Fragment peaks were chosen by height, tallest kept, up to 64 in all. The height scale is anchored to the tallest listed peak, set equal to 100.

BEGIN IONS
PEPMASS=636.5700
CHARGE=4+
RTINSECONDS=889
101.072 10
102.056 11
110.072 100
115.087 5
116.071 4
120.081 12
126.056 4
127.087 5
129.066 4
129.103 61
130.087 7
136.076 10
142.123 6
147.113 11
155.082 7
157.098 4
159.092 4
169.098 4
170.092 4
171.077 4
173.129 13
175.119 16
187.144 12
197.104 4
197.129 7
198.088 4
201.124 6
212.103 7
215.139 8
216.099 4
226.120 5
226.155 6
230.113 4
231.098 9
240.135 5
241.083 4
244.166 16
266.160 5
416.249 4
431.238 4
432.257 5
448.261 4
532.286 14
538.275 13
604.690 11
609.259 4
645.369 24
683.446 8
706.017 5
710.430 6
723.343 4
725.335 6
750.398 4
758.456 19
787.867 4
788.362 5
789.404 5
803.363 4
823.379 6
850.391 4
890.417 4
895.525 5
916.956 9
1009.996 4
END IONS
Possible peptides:
- LTVGGPWGQSQEKEKGDKN[Deamidated]SATPK | 0.40
- LTVGGPWGQ[Deamidated]SQEKEKGDKNSATPK | 0.25
- LTVGGPWGQSQ[Deamidated]EKEKGDKNSATPK | 0.25
Localization is not certain.
Measured neutral mass: 2542.251 Da
Fragment matches, assuming the first:
101.07,immonium Q
102.06,immonium E
129.10,y1-H2O
130.09,y1-NH3
147.11,y1
159.09,immonium W
187.14,a2
197.13,b2-H2O
215.14,b2
226.16,y2-H2O
244.17,y2
416.25,y4
706.02,y19³⁺
750.40,b8-H2O
916.96,y17²⁺
1010.00,y18²⁺

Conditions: The biological material was derived from Homo sapiens. Sample details: material: peripheral blood mononuclear cells; treatment: inflammatory stimulation; extract: nuclear proteins; method: Q Exactive LC-MS/MS. Enzyme used for proteolysis: trypsin. Fragmentation used: HCD.